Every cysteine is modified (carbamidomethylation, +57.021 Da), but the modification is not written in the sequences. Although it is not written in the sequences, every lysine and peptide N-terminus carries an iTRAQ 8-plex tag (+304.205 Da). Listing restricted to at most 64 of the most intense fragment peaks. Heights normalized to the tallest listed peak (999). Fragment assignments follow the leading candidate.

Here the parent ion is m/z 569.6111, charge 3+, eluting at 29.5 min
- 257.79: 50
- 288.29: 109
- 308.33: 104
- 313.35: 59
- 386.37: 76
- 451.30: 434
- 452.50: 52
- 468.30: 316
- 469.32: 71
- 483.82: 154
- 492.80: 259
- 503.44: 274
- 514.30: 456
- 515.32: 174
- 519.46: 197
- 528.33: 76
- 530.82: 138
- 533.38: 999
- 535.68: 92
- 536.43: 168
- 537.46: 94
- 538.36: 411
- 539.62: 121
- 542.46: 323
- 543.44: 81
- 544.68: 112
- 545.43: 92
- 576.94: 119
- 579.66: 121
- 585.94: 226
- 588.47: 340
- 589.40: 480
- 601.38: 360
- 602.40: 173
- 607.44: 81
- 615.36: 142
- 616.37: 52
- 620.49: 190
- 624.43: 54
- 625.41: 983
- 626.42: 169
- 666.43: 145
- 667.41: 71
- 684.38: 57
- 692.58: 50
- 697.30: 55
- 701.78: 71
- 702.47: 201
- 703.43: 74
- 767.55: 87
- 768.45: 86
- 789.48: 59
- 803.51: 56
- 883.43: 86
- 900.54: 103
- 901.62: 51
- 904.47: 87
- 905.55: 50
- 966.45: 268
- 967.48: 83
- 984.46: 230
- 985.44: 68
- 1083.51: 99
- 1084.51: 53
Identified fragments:
  288.29 y2
  514.30 y4
  257.79 y4²⁺
  601.38 y5
  803.51 y7
  620.49 y11²⁺
  468.30 b1
  615.36 b2
  308.33 b2²⁺
  789.48 b4
  904.47 b5
  588.47 b8-H2O²⁺
  503.44 y9²⁺ or b6²⁺
  702.47 y6 or b3
  469.32 b1 isotope
  515.32 y4 isotope
  602.40 y5 isotope
  616.37 b2 isotope
  905.55 b5 isotope
Putative IDs:
- YM(+15.99)SSDTTSPELR: 0.99
Precursor mass error: -1.2 ppm
Matched intensity: 29%
Cleavages seen: 7 of 11
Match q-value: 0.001

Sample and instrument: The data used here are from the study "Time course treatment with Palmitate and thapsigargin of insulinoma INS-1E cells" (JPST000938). Source species: Rattus rattus. The sample: material: INS-1E insulinoma cells; strain: INS-1E. Enzyme used for proteolysis: trypsin. The fragmentation method was CID, and the measurements were made on LTQ Orbitrap Velos. Low-resolution MS/MS; allow 0.5 m/z on fragment masses.